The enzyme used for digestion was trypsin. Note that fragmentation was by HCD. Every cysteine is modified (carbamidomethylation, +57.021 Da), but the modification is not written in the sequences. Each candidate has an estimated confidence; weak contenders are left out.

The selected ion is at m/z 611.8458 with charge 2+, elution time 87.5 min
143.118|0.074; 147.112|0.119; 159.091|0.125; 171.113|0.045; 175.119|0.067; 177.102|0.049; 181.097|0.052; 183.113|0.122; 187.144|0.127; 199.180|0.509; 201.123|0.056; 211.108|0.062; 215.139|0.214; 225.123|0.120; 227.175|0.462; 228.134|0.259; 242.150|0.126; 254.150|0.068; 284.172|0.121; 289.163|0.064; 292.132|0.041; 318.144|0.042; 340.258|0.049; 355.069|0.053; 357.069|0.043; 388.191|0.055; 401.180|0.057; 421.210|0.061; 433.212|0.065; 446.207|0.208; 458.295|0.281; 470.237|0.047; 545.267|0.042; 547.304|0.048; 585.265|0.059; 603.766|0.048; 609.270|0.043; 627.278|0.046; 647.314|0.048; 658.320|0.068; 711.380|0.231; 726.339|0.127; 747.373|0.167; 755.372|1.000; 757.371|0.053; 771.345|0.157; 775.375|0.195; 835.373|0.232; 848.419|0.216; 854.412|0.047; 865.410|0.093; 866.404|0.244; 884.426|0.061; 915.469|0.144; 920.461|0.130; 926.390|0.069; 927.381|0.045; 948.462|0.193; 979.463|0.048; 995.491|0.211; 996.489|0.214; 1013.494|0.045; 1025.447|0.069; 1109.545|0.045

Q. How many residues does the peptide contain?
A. 10 residues.

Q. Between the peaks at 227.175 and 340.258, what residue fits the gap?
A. The interval measures 113.083 and matches leucine or isoleucine (L/I), residue mass 113.084.

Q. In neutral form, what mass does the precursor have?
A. 1221.677 Da. Working: subtract the proton mass 1.00728 from the m/z, then multiply by 2.

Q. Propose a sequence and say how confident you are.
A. LLIQPGYQYK
Assignment confidence: 0.99
Next best: -

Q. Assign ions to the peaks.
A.
* 147.112 = y(1)
* 658.320 = y(5)
* 755.372 = y(6)
* 227.175 = b(2)
* 340.258 = b(3)
* 421.210 = y(3)-NH3
* 866.404 = y(7)-NH3
* 199.180 = a(2)
* 318.144 = int(PGY)

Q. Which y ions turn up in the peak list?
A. y1, y5 and y6.

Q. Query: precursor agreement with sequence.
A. Theory gives m/z 611.8452; the error is then +1.1 ppm.

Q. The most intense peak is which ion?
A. The m/z 755.372 peak is y(6), meaning the last 6 residues (PGYQYK), charge 1+.